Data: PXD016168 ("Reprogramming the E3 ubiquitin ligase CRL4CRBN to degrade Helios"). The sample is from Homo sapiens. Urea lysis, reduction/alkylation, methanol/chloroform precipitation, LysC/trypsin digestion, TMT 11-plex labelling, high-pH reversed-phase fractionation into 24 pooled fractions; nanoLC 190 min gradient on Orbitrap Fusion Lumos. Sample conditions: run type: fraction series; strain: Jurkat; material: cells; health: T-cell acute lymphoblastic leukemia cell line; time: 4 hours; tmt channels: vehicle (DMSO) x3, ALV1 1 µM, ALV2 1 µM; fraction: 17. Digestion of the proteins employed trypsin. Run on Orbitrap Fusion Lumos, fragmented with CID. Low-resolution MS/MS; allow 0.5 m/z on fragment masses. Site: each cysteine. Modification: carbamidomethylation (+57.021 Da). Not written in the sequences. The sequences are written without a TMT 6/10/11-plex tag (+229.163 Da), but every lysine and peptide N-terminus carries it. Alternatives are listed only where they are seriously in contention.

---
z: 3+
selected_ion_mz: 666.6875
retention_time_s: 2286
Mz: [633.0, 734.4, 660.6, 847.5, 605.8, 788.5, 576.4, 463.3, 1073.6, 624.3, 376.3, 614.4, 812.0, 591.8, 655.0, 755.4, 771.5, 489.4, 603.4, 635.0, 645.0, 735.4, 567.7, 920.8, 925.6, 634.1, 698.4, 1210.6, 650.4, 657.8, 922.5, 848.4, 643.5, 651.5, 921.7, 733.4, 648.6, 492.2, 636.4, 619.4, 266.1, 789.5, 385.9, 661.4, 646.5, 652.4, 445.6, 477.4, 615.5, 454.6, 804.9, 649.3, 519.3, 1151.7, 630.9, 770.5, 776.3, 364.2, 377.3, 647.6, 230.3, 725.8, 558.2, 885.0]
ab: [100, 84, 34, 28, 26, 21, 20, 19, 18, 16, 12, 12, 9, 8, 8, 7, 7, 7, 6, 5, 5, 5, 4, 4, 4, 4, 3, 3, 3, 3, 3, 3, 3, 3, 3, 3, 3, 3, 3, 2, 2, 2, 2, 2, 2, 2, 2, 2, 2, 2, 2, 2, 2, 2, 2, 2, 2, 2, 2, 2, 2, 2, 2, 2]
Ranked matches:
1. CSAADLPEHQGNLK - secure
Modified residues: only the fixed ones; Chemical formula: C79[13C]8H142N22[15N]2O27S; Calculated monoisotopic mass: 1997.0406 Da; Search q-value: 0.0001; Source protein: Disabled homolog 2-interacting protein (DAB2IP, Q5VWQ8); Protein positions: 459-472
Assignments: 633.0 -> y9^2; 734.4 -> b5; 660.6 -> y4; 847.5 -> b6; 605.8 -> b9^2; 788.5 -> y5; 576.4 -> y8^2; 463.3 -> y6^2; 1073.6 -> b8; 624.3 -> y9-H2O^2 or y9-NH3^2; 376.3 -> y1; 812.0 -> b13^2; 755.4 -> b12^2; 771.5 -> y5-NH3; 489.4 -> y2; 603.4 -> y3; 735.4 -> b5 M+1; 925.6 -> y6; 698.4 -> b11^2; 1210.6 -> b9; 848.4 -> b6 M+1; 643.5 -> y4-NH3; 619.4 -> b4; 789.5 -> y5 M+1; 477.4 -> b2; 1151.7 -> y8; 377.3 -> y1 M+1